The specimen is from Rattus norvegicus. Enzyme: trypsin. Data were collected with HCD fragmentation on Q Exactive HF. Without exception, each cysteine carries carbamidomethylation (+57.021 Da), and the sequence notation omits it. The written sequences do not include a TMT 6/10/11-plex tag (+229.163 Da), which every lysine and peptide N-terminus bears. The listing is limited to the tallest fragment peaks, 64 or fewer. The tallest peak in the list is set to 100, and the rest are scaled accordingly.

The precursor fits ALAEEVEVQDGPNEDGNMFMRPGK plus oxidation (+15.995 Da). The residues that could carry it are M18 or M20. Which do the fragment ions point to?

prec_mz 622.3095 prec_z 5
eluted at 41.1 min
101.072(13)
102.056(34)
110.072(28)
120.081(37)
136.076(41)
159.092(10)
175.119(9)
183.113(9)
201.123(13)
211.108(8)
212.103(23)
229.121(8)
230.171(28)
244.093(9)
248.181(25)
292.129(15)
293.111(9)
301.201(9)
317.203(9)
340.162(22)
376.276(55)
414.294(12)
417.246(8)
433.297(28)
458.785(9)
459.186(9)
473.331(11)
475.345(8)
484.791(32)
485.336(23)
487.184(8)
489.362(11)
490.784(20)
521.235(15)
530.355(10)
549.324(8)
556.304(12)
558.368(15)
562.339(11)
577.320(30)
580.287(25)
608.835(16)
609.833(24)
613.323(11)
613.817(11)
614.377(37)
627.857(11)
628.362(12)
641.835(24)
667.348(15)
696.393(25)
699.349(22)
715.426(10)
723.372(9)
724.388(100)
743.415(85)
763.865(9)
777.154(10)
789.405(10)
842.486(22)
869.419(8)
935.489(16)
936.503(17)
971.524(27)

y5++ at 417.246 and y6++ at 490.784 will fit M20 but will not fit M18. The position is M20, as in ALAEEVEVQDGPNEDGNMFM(ox)RPGK.

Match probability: 95%
Assigned peaks: immonium Q = 101.072, immonium E = 102.056, immonium F = 120.081, intact tag = 230.171, y1 = 376.276, b2 = 414.294, y5++ = 417.246, y2 = 433.297, y6-CH4SO++ = 458.785, b3 = 485.336, y6++ = 490.784, y3 = 530.355, y7++ = 556.304, y9-CH4SO++ = 609.833, y8++ = 613.323, b4 = 614.377, y9++ = 641.835, y10-CH4SO++ = 667.348, y10++ = 699.349, a5 = 715.426, b5 = 743.415, y11++ = 763.865, b6 = 842.486, y13++ = 869.419, b7 = 971.524